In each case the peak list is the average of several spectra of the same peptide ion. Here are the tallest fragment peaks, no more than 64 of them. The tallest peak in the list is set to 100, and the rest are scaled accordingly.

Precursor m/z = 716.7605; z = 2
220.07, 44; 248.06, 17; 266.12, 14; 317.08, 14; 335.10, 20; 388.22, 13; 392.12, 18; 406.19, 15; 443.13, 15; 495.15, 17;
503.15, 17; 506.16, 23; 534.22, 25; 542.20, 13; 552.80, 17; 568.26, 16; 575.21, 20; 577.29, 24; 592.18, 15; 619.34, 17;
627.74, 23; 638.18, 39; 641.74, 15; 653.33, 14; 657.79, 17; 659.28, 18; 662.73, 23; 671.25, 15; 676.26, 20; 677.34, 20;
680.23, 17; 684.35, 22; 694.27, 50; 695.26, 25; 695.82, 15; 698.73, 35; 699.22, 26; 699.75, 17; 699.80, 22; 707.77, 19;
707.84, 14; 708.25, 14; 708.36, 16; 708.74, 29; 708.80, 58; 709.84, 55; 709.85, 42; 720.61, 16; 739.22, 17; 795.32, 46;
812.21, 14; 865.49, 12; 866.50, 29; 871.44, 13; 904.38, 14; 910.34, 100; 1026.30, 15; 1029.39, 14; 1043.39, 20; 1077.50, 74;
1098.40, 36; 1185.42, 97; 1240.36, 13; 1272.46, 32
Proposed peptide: C[+57.0215]SSGMDTC[+57.0215]EETR
Chance of being right: 99%
Next best: n/a
Monoisotopic mass: 1431.5065 Da
Matched intensity: 36%
Bond coverage: 7 of 11
Peaks accounted for:
220.07, 44 a2; 248.06, 17 ?; 266.12, 14 ?; 317.08, 14 b3-H2O; 335.10, 20 b3; 388.22, 13 ?; 392.12, 18 b4; 406.19, 15 ?; 443.13, 15 ?; 495.15, 17 ?;
503.15, 17 ?; 506.16, 23 ?; 534.22, 25 ?; 542.20, 13 ?; 552.80, 17 ?; 568.26, 16 ?; 575.21, 20 ?; 577.29, 24 ?; 592.18, 15 ?; 619.34, 17 ?;
627.74, 23 y11-H2O^2; 638.18, 39 b6; 641.74, 15 ?; 653.33, 14 ?; 657.79, 17 ?; 659.28, 18 ?; 662.73, 23 ?; 671.25, 15 ?; 676.26, 20 y5-H2O; 677.34, 20 ?;
680.23, 17 ?; 684.35, 22 ?; 694.27, 50 y5; 695.26, 25 ?; 695.82, 15 ?; 698.73, 35 ?; 699.22, 26 ?; 699.75, 17 ?; 699.80, 22 ?; 707.77, 19 ?;
707.84, 14 ?; 708.25, 14 parent-NH3^2; 708.36, 16 ?; 708.74, 29 ?; 708.80, 58 ?; 709.84, 55 ?; 709.85, 42 ?; 720.61, 16 ?; 739.22, 17 b7; 795.32, 46 y6;
812.21, 14 ?; 865.49, 12 ?; 866.50, 29 ?; 871.44, 13 ?; 904.38, 14 ?; 910.34, 100 y7; 1026.30, 15 ?; 1029.39, 14 ?; 1043.39, 20 ?; 1077.50, 74 ?;
1098.40, 36 y9; 1185.42, 97 y10; 1240.36, 13 b11-H2O; 1272.46, 32 y11

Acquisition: The sample was sourced from Zea mays. Fragmentation mode: CID.